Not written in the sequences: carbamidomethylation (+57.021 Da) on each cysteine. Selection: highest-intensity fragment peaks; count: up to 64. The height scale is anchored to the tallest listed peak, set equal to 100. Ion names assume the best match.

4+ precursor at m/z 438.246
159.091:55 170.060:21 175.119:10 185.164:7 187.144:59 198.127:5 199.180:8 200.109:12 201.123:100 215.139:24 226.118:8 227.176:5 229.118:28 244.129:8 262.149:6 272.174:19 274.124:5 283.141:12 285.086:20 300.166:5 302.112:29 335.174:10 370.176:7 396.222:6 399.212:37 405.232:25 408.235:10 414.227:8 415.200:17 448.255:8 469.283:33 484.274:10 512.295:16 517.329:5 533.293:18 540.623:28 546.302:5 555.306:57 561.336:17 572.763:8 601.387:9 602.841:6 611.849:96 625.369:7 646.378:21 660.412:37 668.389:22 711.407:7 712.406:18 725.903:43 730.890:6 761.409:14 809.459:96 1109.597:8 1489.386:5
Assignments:
175.119 y1
262.149 y2
399.212 y3
200.109 y3^2
512.295 y4
625.369 y5
712.406 y6
809.459 y7
405.232 y7^2
469.283 y8^2
1109.597 y10
555.306 y10^2
611.849 y11^2
408.235 y11^3
668.389 y12^2
725.903 y13^2
484.274 y13^3
546.302 y14^3
300.166 b2
415.200 b3
396.222 y7-H2O^2
602.841 y11-H2O^2
272.174 a2
199.180 internal-IL-CO
201.123 internal-SL
227.176 internal-IL
229.118 internal-DI
244.129 internal-DK
302.112 internal-WD
159.091 imm(W)
Best match: IWDILGDKPSLIHSR
Probability correct: 0.99
Mods: none
Elemental formula: C80H128N22O22
Calculated monoisotopic mass: 1748.9574 Da
Bonds covered: 13 of 14
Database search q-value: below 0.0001
Precursor neutral mass: 1748.955 Da
Stretches of unproven order: G6-D7

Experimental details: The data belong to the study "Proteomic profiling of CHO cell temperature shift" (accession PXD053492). Derived from Cricetulus griseus. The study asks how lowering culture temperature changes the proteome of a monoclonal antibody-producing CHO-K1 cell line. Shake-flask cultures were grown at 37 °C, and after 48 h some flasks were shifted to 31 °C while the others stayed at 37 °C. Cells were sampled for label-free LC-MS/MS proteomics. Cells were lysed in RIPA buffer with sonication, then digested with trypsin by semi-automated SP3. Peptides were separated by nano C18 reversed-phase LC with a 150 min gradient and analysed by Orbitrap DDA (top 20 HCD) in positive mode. Sample conditions: strain: CHO-K1 (monoclonal antibody producing); material: cells; medium: SFM-II; treatment: 37 °C (no shift). Proteins were cut into peptides with trypsin. MS2 spectra: HCD, acquired on Orbitrap Eclipse.